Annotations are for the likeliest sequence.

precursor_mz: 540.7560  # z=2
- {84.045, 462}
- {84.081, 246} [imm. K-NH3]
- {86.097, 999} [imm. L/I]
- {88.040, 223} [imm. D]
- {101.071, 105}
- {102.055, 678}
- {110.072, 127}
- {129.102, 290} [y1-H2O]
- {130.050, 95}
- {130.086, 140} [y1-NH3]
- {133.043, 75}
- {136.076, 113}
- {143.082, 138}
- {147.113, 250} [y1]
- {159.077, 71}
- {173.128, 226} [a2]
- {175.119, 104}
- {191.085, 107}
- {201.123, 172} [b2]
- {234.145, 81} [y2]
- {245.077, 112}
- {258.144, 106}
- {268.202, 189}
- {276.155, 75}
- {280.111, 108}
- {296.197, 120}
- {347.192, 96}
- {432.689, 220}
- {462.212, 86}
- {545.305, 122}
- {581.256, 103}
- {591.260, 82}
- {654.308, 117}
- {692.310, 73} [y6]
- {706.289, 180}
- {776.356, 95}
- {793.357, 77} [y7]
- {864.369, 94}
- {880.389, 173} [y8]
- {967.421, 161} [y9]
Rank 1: LSSTDDDISK [low, 50%]; alternatively ISSTDDDISK [low, 50%]
Mass alone cannot separate the I and L versions.
Observed mass: 1079.497 Da

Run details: Source species: Giardia lamblia ATCC 50803. Conditions of this sample: material: trophozoite cells; medium: TYI-S-33; strain: WB-C6; genotype: parental, metronidazole sensitive. The proteins had been digested by trypsin. Tandem mass spectra were obtained on Q Exactive Plus by means of HCD fragmentation.